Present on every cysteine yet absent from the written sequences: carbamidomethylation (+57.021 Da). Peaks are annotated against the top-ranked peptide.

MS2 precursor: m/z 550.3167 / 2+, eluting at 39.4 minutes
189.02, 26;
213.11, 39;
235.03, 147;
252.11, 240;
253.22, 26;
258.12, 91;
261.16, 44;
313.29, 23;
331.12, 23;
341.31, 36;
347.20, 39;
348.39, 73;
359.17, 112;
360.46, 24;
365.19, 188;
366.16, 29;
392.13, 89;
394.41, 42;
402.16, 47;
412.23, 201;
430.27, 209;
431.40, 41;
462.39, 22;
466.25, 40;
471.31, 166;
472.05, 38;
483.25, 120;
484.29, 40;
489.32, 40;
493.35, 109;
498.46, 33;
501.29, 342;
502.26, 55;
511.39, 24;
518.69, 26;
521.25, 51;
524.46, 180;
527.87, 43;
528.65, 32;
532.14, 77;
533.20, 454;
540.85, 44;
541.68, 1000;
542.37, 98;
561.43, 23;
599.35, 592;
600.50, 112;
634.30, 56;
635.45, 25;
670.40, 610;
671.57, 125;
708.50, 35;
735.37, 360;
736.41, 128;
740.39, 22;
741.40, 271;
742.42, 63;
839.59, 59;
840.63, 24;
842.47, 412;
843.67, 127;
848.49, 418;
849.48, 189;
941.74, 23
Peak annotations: {"y3": 261.16, "y6++": 252.11, "y7": 599.35, "y8": 670.40, "y9": 741.40, "y10": 842.47, "y11++": 471.31, "b3": 258.12, "b4": 359.17, "b5": 430.27, "b6": 501.29, "b9": 740.39, "b10": 839.59, "b4-H2O": 341.31, "b5-H2O": 412.23, "b6-H2O": 483.25, "a4": 331.12, "a5": 402.16, "parent-H2O++": 541.68, "y7 13C": 600.50, "y8 13C": 671.57, "y9 13C": 742.42, "b10 13C": 840.63}
Peptide candidates:
1) SAVTAAPAAVGGK (90%)
Mods: none
Theoretical neutral mass: 1098.6033 Da
Explained intensity: 58%
Backbone bonds with an ion: 8 of 12
Protein's organism: Myxococcus xanthus

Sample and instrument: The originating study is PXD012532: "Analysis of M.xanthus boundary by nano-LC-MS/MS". Species: Myxococcus xanthus DK 1622. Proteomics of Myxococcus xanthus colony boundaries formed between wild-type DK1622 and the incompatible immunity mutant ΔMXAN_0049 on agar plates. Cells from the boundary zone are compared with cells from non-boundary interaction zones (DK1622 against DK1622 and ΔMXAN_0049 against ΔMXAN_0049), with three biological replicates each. Recorded for this sample: strain: DK1622; material: colony cells from interaction zone; medium: CTT agar (1.5%); pairing: wild type with wild type (non-boundary); genotype: wild type. The enzyme used for digestion was trypsin. Recorded with CID fragmentation (instrument: LTQ Orbitrap Velos). Fragment tolerance: 0.5 m/z.